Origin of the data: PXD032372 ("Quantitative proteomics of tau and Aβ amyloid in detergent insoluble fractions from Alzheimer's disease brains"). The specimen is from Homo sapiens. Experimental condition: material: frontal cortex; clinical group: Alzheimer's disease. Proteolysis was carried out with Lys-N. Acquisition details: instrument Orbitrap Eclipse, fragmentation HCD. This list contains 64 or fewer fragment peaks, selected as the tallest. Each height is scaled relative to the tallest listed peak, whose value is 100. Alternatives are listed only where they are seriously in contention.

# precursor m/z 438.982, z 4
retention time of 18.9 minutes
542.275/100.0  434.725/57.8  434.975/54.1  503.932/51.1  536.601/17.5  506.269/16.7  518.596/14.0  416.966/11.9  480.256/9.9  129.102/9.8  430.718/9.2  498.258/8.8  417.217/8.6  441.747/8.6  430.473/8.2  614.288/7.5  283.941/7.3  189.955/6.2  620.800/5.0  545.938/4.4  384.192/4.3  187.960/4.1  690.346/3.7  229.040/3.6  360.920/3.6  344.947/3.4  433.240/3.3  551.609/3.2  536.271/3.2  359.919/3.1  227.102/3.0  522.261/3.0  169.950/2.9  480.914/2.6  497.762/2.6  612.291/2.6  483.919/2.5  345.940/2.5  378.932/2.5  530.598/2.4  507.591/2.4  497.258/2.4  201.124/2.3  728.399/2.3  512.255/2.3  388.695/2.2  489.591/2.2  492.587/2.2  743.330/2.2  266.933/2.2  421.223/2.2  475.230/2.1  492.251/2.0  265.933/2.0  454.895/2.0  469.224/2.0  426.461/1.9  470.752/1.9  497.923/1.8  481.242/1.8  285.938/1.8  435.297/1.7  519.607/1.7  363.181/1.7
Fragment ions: 441.747 y7++, 506.269 y8++ +E, 620.800 y10++ +ND, 503.932 y12+++ +LR, 542.275 y13+++ +D, 728.399 y6-NH3, 497.258 y8-H2O++, 612.291 y10-NH3++, 690.346 y11-NH3++, 227.102 b2-NH3, 363.181 b6-NH3++, 434.725 prec-NH3++++, 434.975 prec-NH3++++ isotope, 497.762 y8-H2O++ isotope
Best hit: KDLRNDEHTRRELA
ID confidence: 90%
Theoretical neutral mass: 1751.9027 Da | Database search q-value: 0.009 | Species: Homo sapiens | Stretches of unproven order: L3-R4, N5-D6, H8-A14